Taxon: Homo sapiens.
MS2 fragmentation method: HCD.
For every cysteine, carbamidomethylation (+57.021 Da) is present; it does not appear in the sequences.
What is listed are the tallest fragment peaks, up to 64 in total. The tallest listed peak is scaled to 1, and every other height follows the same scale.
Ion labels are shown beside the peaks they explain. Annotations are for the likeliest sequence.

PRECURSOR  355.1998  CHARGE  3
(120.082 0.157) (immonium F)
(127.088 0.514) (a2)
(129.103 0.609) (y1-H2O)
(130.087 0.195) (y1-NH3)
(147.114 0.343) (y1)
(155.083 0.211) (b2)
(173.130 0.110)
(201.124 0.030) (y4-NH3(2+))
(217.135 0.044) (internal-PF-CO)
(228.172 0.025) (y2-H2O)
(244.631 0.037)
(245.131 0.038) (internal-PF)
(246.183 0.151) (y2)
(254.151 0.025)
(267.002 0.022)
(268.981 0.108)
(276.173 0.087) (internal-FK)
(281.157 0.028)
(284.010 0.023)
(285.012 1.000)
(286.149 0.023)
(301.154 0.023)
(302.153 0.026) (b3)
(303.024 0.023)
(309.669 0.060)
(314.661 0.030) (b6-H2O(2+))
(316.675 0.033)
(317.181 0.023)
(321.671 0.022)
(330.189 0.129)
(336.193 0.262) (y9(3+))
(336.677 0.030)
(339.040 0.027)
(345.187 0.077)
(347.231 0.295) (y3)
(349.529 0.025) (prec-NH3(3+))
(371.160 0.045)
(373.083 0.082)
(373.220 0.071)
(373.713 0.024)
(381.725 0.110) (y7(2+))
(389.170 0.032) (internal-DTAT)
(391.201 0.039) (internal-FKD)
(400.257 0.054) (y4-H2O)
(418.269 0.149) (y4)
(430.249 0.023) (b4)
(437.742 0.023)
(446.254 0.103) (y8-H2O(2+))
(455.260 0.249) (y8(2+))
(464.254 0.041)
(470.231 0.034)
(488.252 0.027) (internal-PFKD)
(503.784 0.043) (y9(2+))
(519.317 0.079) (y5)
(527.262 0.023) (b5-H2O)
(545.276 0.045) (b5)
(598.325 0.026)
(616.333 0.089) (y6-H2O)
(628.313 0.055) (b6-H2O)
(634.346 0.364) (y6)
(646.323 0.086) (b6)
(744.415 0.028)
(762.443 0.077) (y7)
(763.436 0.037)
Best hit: GPFKDTATVK (confidence 0.99)
Molecular formula: C48H78N12O15 | Calculated monoisotopic mass: 1062.5710 Da | Mass error: +6.2 ppm | Share of listed intensity explained: 68% | Precursor neutral mass: 1062.578 Da | Residues whose order the peaks leave open: none